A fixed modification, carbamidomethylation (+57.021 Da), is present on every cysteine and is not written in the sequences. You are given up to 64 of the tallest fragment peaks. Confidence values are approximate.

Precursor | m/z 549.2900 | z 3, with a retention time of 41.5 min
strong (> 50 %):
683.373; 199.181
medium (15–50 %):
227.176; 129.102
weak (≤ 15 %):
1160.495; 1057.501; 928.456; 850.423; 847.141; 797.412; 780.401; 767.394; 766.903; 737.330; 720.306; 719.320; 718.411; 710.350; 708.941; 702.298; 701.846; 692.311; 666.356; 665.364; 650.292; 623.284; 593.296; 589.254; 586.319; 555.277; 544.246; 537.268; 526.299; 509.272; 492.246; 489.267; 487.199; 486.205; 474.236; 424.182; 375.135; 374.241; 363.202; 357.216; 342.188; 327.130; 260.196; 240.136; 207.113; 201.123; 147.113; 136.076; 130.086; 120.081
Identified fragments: imm F at 120.08, y1-H2O at 129.10, y1-NH3 at 130.09, y1 at 147.11, a2 at 199.18, internal-IS at 201.12, b2 at 227.18, y2 at 260.20, internal-PDN at 327.13, y6 2+ at 342.19, y3-NH3 at 357.22, internal-SFK at 363.20, y3 at 374.24, internal-EMN at 375.14, internal-NPPD at 424.18, y4 at 489.27, internal-SFKE at 492.25, internal-PPDNI at 537.27, y5 at 586.32, y10 2+ at 593.30, y6-H2O at 665.36, y6-NH3 at 666.36, y6 at 683.37, y12-NH3 2+ at 701.85, y12 2+ at 710.35, b6 at 718.41, y13 2+ at 766.90, y7-NH3 at 780.40, y7 at 797.41, y8 at 928.46, y9 at 1057.50
Putative peptide: IISFKEMNPPDNIK
How sure: almost certain
Modified residues: none | Molecular formula: C74H120N18O22S | Theoretical neutral mass: 1644.8545 Da | Matched intensity: 84% | Bonds covered: 12 of 13 | Source protein: Interleukin-18 (IL18, Q14116) | Species: Homo sapiens

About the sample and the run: Sample: Homo sapiens. Protein digestion was performed with trypsin. These are HCD spectra.